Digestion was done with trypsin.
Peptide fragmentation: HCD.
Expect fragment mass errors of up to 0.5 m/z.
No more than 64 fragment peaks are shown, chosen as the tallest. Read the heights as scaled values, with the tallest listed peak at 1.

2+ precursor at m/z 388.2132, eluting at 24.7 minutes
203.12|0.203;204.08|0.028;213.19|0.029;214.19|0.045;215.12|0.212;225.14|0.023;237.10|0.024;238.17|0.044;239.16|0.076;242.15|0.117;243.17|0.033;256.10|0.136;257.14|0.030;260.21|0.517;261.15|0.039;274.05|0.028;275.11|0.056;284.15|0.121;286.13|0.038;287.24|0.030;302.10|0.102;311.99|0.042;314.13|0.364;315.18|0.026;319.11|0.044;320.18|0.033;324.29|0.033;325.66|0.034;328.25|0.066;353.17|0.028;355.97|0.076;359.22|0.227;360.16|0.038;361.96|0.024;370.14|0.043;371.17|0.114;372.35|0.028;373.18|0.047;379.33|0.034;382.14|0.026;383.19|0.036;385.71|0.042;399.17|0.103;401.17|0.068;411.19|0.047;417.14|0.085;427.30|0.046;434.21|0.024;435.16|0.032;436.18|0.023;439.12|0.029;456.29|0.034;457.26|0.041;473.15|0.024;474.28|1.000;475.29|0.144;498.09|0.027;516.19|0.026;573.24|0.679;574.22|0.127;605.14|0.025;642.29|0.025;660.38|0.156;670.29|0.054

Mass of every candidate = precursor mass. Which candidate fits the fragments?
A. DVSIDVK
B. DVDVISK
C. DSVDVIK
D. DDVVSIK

Answer: C
Count the b and y ions that match: 4 for A, 2 for B, 10 for C and 3 for D.

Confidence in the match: 99%
Peak annotations:
b2	203.12
y2-H2O	242.15
y2	260.21
b3-H2O	284.15
b3	302.10
y3	359.22
y3 isotope	360.16
b4-H2O	399.17
b4	417.14
y4-H2O	456.29
y4-NH3	457.26
y4	474.28
y4 isotope	475.29
b5	516.19
y5	573.24
y5 isotope	574.22
y6	660.38